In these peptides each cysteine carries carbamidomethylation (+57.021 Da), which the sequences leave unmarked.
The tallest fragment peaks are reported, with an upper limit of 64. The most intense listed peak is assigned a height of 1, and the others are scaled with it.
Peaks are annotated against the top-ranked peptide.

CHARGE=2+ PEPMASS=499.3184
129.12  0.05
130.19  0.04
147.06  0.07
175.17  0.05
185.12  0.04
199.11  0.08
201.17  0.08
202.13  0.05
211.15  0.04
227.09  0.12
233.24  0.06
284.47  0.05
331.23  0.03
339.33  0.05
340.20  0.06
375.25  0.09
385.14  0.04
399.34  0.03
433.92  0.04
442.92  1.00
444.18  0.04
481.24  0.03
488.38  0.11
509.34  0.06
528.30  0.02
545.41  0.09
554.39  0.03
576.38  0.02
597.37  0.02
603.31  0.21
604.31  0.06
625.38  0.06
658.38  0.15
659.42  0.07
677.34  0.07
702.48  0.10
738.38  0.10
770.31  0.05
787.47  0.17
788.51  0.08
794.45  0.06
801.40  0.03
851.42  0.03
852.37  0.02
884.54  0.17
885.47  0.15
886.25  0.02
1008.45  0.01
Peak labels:
y1 +K	147.06
y3 +AL	331.23
y5 +TL	545.41
y6 +I	658.38
y7 +E	787.47
y8 +P	884.54
y8²⁺	442.92
b2 +IP	211.15
b3 +E	340.20
b5 +IT	554.39
b7 +LA	738.38
b8 +L	851.42
y1-H2O	129.12
y5-NH3	528.30
y6 isotope	659.42
y7 isotope	788.51
b8 isotope	852.37
Candidate sequences:
1. IPEITLALK | 99%
Elemental formula: C47H84N10O13; Error: +0.3 ppm; Intensity explained: 53%; Backbone bonds with an ion: 8 of 8; Observed mass: 996.622 Da

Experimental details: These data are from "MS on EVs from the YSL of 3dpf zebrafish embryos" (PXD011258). The sample analysed here came from Danio rerio. Conditions of this sample: material: extracellular vesicles. Proteins were digested with trypsin. Note that the data were acquired on LTQ Orbitrap with HCD fragmentation. Fragments were measured at unit resolution, so match them within 0.5 m/z.